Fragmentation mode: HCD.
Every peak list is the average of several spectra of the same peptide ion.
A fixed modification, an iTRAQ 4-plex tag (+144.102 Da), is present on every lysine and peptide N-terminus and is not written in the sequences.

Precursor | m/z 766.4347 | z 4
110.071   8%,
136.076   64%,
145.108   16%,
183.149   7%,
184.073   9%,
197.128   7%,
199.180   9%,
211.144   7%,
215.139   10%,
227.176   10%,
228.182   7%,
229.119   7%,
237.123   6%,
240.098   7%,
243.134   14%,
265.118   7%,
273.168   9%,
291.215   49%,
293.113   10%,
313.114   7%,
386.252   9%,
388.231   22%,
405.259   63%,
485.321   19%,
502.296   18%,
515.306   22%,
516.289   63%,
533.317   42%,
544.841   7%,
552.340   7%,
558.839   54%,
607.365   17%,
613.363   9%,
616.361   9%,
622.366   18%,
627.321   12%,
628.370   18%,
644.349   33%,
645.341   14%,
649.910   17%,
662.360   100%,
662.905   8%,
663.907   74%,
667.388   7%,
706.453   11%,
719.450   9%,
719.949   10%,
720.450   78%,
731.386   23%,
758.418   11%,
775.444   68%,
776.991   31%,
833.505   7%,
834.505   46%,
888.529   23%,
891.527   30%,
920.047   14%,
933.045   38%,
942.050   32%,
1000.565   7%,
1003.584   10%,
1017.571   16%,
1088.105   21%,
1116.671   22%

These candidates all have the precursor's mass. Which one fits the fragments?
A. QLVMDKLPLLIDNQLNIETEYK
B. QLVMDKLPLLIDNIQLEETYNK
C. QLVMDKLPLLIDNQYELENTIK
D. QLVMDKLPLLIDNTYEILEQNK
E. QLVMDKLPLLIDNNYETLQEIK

D, sequence QLVMDKLPLLIDNTYEILEQNK.

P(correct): 99%
Identified fragments: imm. Y 136.076 | cleaved tag 145.108 | LP-CO internal 183.149 | LL-CO internal 199.180 | LP internal 211.144 | EI-CO internal 215.139 | LL internal 227.176 | ID internal 229.119 | TY-CO internal 237.123 | EI internal 243.134 | TY internal 265.118 | b1 273.168 | y1 291.215 | YE internal 293.113 | b2 386.252 | DK internal 388.231 | y2 405.259 | b3 485.321 | b6 2+ 502.296 | y3-H2O 515.306 | y3-NH3 516.289 | y3 533.317 | PLLID internal 552.340 | b7 2+ 558.839 | b8 2+ 607.365 | b4 616.361 | y4-H2O 644.349 | y4 662.360 | b9 2+ 663.907 | b10 2+ 720.450 | b5 731.386 | y5-NH3 758.418 | y5 775.444 | b11 2+ 776.991 | b12 2+ 834.505 | y6 888.529 | b13 2+ 891.527 | b14-H2O 2+ 933.045 | b14 2+ 942.050 | b6 1003.584 | y7 1017.571 | b16 2+ 1088.105 | b7 1116.671